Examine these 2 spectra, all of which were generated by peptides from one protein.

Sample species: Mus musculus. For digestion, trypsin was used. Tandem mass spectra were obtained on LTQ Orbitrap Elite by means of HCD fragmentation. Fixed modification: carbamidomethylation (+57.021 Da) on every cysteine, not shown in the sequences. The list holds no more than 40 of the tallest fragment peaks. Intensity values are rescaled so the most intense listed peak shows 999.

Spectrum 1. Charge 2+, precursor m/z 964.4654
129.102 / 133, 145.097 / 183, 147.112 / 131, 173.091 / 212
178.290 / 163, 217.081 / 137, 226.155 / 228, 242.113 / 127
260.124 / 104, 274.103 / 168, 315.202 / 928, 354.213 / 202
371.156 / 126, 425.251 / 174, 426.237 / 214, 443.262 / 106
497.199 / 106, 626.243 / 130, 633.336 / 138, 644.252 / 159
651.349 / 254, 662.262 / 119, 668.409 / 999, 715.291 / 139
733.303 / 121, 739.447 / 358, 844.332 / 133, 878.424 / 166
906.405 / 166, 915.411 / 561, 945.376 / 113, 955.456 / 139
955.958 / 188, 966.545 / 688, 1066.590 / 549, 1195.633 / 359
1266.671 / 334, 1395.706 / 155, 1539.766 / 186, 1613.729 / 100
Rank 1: TASEGSEAETPEAPKQPAK
Estimated probability: 0.99
Fragment assignments: 668.41 -> y6; 315.20 -> y3; 1066.59 -> y10; 1195.63 -> y11; 739.45 -> y7; 1266.67 -> y12; 651.35 -> PEAPKQ internal; 226.16 -> PK internal; 426.24 -> y4-NH3; 173.09 -> b2; 354.21 -> PKQ internal; 955.96 -> prec-NH3++; 1539.77 -> y15; 145.10 -> a2; 425.25 -> y4-H2O; 274.10 -> SEG internal; 878.42 -> y17++; 644.25 -> b7-H2O; 1395.71 -> y13; 715.29 -> b8-H2O; 955.46 -> prec-H2O++; 217.08 -> SE internal; 129.10 -> y1-H2O; 844.33 -> b9-H2O; 147.11 -> y1; 242.11 -> b3-H2O; 371.16 -> b4-H2O; 733.30 -> b8; 662.26 -> b7; 945.38 -> b10-H2O; 443.26 -> y4; 260.12 -> b3; 1613.73 -> b16

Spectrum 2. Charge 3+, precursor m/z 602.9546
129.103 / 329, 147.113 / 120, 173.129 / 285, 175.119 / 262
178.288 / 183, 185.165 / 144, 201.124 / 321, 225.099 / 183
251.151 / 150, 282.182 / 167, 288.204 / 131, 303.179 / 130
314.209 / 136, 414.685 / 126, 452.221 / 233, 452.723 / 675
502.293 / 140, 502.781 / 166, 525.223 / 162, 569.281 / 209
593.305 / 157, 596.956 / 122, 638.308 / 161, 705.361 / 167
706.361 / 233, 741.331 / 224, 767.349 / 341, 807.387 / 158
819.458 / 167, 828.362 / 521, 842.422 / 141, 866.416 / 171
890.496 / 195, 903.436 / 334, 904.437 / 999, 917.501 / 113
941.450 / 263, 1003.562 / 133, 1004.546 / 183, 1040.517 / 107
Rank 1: HSWNLEVLSGDHEQR
Estimated probability: 0.99
Fragment assignments: 828.36 -> y7; 767.35 -> b6; 941.45 -> y8; 175.12 -> y1; 741.33 -> y6; 569.28 -> y4; 225.10 -> b2; 866.42 -> b7; 525.22 -> b4; 638.31 -> b5; 303.18 -> y2; 414.69 -> y7++; 596.96 -> prec-H2O+++; 1040.52 -> y9

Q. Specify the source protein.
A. La-related protein 7 (Larp7, Q05CL8).

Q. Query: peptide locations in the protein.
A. TASEGSEAETPEAPKQPAK (251-269), HSWNLEVLSGDHEQR (505-519).

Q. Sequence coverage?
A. 6% coverage, from 34 of 570 residues.